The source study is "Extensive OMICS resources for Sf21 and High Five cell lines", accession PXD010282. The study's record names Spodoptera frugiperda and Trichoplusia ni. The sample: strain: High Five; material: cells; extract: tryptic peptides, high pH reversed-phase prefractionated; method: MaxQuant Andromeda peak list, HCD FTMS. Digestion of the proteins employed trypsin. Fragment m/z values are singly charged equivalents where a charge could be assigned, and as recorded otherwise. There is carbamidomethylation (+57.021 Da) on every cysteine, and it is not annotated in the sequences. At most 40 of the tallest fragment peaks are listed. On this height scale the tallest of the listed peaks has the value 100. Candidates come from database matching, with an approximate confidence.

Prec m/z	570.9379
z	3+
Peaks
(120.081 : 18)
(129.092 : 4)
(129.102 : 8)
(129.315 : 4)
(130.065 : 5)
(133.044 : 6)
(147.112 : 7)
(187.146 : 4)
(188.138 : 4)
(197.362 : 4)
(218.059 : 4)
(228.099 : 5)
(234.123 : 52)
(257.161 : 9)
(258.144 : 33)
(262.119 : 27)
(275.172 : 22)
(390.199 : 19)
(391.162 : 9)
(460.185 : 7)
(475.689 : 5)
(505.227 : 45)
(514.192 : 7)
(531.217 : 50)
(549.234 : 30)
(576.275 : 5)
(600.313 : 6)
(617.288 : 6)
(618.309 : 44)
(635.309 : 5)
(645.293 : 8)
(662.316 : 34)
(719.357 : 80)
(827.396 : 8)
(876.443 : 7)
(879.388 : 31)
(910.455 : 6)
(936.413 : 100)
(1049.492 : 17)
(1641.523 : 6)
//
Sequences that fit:
  NFESAILGCTLDDQK (prob. 0.99)
Chemical formula: C72H115N19O27S
Theoretical neutral mass: 1709.7931 Da
Precursor mass error: -0.7 ppm
Explained intensity: 88%
Bonds covered: 12 of 14
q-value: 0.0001
Neutral mass: 1709.792 Da
Residues whose order the peaks leave open: N1-F2, S4-A5
Fragment annotation: 120.08 [imm. F]; 129.10 [y1-H2O]; 133.04 [imm. C(cam)]; 147.11 [y1]; 218.06 [internal-GC]; 234.12 [a2]; 257.16 [y2-H2O]; 258.14 [y2-NH3]; 262.12 [b2]; 275.17 [y2]; 390.20 [y3]; 391.16 [b3]; 460.19 [b4-H2O]; 505.23 [y4]; 531.22 [b5-H2O]; 549.23 [b5]; 618.31 [y5]; 645.29 [b6-NH3]; 662.32 [b6]; 719.36 [y6]; 879.39 [y7]; 936.41 [y8]; 1049.49 [y9]